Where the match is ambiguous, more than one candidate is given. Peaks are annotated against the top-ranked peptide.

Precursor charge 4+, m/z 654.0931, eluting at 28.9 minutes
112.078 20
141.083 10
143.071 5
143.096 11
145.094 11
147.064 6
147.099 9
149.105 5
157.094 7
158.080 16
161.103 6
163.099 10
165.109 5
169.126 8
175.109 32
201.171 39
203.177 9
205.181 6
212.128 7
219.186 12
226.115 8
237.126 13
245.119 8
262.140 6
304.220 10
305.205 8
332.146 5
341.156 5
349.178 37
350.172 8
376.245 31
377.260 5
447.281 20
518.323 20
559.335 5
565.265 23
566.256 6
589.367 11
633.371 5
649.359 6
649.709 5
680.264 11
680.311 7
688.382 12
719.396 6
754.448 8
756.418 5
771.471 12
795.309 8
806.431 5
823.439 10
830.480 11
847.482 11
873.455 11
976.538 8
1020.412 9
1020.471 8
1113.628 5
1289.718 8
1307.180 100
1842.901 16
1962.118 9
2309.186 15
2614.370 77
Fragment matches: 245.119 y2-17 | 349.178 y3 | 376.245 b1 | 447.281 b2 | 518.323 b3 | 719.396 b13(2+) | 754.448 b5-17 | 771.471 b5 | 795.309 y7 | 1020.412 y9
Call: (+304.21)-AAAPRPPVSAASGRPQDDTDSSR
Confidence: 90%
Chemical formula: C100[13C]7H177N36[15N]O39 | Mass error: +8.5 ppm | Explained intensity: 19% | Bond coverage: 8 of 22 | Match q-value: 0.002 | Species: Homo sapiens | Precursor neutral mass: 2612.343 Da | Order not shown by the fragments: P4-R5, P6-G13, P15-Q16, D17-D20, S21-R23

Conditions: The sample was taken from Homo sapiens. Conditions of this sample: strain: Calu-3; material: cells. The protease here was trypsin. MS instrument: TripleTOF 5600.